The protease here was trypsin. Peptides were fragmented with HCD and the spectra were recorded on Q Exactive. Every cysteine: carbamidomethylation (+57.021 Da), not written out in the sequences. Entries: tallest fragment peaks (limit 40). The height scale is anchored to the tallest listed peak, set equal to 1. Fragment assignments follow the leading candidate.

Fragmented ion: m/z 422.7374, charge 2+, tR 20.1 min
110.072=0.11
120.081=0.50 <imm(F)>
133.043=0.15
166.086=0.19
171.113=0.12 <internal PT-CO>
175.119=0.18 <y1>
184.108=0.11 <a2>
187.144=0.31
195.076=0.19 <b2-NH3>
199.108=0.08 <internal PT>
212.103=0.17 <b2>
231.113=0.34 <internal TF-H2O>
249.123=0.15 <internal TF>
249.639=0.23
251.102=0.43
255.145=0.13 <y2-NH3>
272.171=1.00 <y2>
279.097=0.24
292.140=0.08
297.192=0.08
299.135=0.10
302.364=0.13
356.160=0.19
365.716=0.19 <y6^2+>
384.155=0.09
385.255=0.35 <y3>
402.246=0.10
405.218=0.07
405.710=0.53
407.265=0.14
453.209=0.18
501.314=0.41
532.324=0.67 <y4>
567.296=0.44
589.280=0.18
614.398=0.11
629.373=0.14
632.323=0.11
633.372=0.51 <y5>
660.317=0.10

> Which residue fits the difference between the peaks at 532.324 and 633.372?
The interval measures 101.048 and matches threonine (T), residue mass 101.048.

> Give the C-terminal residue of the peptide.
Arginine [R].

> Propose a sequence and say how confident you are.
{"NPTFIPR": "secure"}

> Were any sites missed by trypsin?
Zero missed sites.

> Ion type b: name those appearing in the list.
b2.

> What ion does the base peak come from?
Ion y2 is the peak at m/z 272.171: the last 2 residues (PR), charge 1+.